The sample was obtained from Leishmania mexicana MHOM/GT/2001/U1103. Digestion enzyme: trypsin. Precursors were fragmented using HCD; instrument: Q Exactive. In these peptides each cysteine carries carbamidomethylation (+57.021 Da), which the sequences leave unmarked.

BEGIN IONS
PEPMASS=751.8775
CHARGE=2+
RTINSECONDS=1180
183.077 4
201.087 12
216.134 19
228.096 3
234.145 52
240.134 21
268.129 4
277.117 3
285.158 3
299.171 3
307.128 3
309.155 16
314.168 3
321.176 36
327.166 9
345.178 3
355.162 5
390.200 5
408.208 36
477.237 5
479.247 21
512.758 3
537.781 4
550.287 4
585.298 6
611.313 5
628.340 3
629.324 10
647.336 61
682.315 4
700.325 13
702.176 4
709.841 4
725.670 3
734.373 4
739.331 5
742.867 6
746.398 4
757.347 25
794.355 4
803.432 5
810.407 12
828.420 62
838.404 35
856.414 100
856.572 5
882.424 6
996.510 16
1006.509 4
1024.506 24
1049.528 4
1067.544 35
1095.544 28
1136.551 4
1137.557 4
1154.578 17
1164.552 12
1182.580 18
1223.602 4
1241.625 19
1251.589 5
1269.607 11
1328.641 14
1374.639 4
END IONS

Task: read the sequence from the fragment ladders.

Precursor m/z 751.8775 at 2+ works out to 1501.740 Da neutral mass.

y series, read from the C-terminus, starting from water plus a proton (19.018):
y2 234.145: +215.127 = a gap (could be K + S, in either order)
y3 321.176: +87.031 = S
y4 408.208: +87.032 = S
y5 479.247: +71.039 = A
y6 550.287: +71.040 = A
y7 647.336: +97.049 = P
y8 746.398: +99.062 = V
y9 803.432: +57.034 = G
Intact peptide (MH+) less the final y ion: 699.32 = a gap, left open

b series from the N-terminal end, starting value H+ (1.007):
b2 201.087: +200.080 = a gap (could be A + E, in either order)
b3 314.168: +113.081 = L/I
b5 585.298: +271.130 = a gap (could be D + R, in either order)
b6 700.325: +115.027 = D
b7 757.347: +57.022 = G
b8 856.414: +99.067 = V
b10 1024.506: +168.092 = a gap (could be A + P, in either order)
b11 1095.544: +71.038 = A
b12 1182.580: +87.036 = S
b13 1269.607: +87.027 = S
Step from the last b ion to MH+ less water: 215.13 = a gap (could be K + S, in either order)

That gives {200.080}L{271.130}DGVPAASS{215.127}; these steps do not settle the rest. Leu and Ile weigh the same, so both are written L.

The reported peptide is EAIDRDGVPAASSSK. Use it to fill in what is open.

The gap of 200.080 is EA, calculated 200.080.
The gap of 271.130 is DR, calculated 271.128.
The gap of 215.127 is SK, calculated 215.127.
Whole peptide: calculated 1501.737 Da, measured 1501.740.

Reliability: confident, 99%
Peak annotations: 183.077 -> b(2)-H2O, 201.087 -> b(2), 216.134 -> y(2)-H2O, 234.145 -> y(2), 240.134 -> internal PAA, 314.168 -> b(3), 321.176 -> y(3), 327.166 -> internal PAAS, 390.200 -> y(4)-H2O, 408.208 -> y(4), 477.237 -> b(9)++, 479.247 -> y(5), 512.758 -> b(10)++, 537.781 -> y(11)++, 550.287 -> y(6), 585.298 -> b(5), 629.324 -> y(7)-H2O, 647.336 -> y(7), 682.315 -> b(6)-H2O, 700.325 -> b(6), 739.331 -> b(7)-H2O, 742.867 -> prec-H2O++, 746.398 -> y(8), 757.347 -> b(7), 803.432 -> y(9), 828.420 -> a(8), 838.404 -> b(8)-H2O, 856.414 -> b(8), 996.510 -> a(10), 1024.506 -> b(10), 1067.544 -> a(11), 1095.544 -> b(11), 1154.578 -> a(12), 1182.580 -> b(12), 1251.589 -> b(13)-H2O, 1269.607 -> b(13)